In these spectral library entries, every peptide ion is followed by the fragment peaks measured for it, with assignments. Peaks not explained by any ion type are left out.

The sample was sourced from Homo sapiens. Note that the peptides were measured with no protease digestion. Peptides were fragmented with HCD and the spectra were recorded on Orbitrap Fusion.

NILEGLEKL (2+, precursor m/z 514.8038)
84.081	21 = Imm-K-NH3;
86.096	74 = Imm-L/I;
87.055	5 = a1;
102.055	5 = Imm-E;
132.102	10 = y1;
143.118	6 = int GL-CO;
171.113	5 = int GL;
200.139	92 = a2;
215.139	4 = int LE-CO;
228.134	44 = b2;
243.134	10 = int LE;
260.197	16 = y2;
300.155	12 = int LEG;
341.218	11 = b3;
389.240	6 = y3;
449.256	10 = b8++;
506.294	4 = parent-NH3++;
559.345	17 = y5;
670.376	9 = y6-H2O;
688.387	24 = y6;
769.407	5 = b7;
801.471	100 = y7;
897.504	5 = b8
Assignment confidence: 99%

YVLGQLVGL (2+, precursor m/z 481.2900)
86.096	79 = Imm-L/I;
132.102	50 = y1;
136.076	100 = Imm-Y;
189.123	48 = y2;
213.160	6 = int VL;
235.144	15 = a2;
263.139	11 = b2;
288.192	6 = y3;
299.172	12 = int LGQ;
472.288	9 = parent-H2O++;
472.788	9 = parent-H2O++ M+1;
561.304	9 = b5;
674.387	17 = b6;
756.429	6 = b7-NH3;
773.455	21 = b7;
813.451	12 = b8-NH3;
830.476	8 = b8
Assignment confidence: 98%

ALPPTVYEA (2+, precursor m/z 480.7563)
84.044	36 = Imm-E-H2O;
86.096	75 = Imm-L/I;
90.055	79 = y1;
102.055	61 = Imm-E;
136.076	95 = Imm-Y;
157.134	100 = a2;
181.097	15 = int PT-H2O;
185.129	57 = b2;
199.108	15 = int PT;
201.087	73 = y2-H2O;
219.098	20 = y2;
265.119	12 = int YE-CO;
278.150	19 = int PPT-H2O;
293.114	29 = int YE;
296.161	34 = int PPT;
382.161	18 = y3;
395.229	58 = int PPTV;
558.293	56 = int PPTVY;
579.351	46 = b6;
687.335	94 = int PPTVYE;
742.413	52 = b7;
758.372	12 = y7-H2O;
776.382	97 = y7;
871.454	31 = b8
Assignment confidence: 99%